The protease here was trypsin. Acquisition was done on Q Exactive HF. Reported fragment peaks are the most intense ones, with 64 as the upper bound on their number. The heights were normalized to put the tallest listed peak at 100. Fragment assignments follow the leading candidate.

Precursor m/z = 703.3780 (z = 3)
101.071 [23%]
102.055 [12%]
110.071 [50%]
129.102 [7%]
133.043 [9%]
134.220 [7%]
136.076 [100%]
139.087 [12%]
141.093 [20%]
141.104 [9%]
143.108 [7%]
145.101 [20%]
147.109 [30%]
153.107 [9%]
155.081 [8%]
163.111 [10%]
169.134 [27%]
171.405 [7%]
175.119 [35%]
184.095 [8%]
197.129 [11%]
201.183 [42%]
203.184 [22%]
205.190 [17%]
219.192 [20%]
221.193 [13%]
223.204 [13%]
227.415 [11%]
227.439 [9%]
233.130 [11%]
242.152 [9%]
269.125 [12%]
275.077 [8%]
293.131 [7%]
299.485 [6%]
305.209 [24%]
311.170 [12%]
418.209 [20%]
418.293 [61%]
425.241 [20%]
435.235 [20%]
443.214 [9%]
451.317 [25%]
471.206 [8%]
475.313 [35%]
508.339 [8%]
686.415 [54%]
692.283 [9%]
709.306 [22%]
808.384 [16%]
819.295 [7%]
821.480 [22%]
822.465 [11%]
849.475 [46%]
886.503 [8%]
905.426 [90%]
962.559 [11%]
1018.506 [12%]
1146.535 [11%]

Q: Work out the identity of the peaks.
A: y1 +R at 175.119, y3 +PY at 435.235, y5 +NC(cam) at 709.306, y6 +V at 808.384, y7 +P at 905.426, y8 +I at 1018.506, b1 +(itraq8)-L at 418.293, b2 +G at 475.313, b4 +PN at 686.415, b5 +Y at 849.475, b6 +L at 962.559, y3-NH3 at 418.209, y5-NH3 at 692.283, a5 at 821.480, internal GP at 155.081, internal PV-CO at 169.134, internal PV at 197.129, internal LQ at 242.152, internal GPN at 269.125, internal PVN at 311.170, imm Q at 101.071, imm C(cam) at 133.043, imm Y at 136.076, cleaved tag at 305.209

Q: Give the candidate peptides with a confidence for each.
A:
1) (itraq8)-LGPNYLQIPVNC(cam)PYR (0.99)

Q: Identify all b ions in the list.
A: b1, b2, b4, b5 and b6.

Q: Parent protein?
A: Catalase (CAT, P00432, Bos taurus), residues 366 to 380; number of other genes with the same peptide: 5.

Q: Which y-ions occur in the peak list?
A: y1, y3, y5, y6, y7 and y8.

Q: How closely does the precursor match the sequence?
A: -3.3 ppm, based on a calculated m/z of 703.3803.